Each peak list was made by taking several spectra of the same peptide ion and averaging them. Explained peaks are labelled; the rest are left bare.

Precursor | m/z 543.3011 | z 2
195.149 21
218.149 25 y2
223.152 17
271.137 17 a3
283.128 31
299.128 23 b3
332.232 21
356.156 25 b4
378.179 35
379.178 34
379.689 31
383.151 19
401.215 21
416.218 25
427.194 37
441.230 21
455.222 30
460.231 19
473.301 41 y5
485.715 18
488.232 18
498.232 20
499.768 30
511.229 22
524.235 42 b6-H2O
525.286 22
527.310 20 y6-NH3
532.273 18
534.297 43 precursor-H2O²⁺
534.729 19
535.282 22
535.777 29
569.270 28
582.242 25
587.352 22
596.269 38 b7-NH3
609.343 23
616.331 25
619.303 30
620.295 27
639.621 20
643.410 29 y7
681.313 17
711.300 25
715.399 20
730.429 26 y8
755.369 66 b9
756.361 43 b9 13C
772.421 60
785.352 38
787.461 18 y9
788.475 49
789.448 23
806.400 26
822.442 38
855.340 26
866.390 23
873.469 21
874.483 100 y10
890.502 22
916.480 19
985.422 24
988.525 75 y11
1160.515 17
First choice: PNSGSVAAALAK - 99%
Modifications: none; Chemical formula: C46H80N14O16; Calculated monoisotopic mass: 1084.5877 Da; Share of listed intensity explained: 34%; Bonds covered: 8 of 11

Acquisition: The biological source of the sample is Zea mays. How were the ions fragmented? By CID.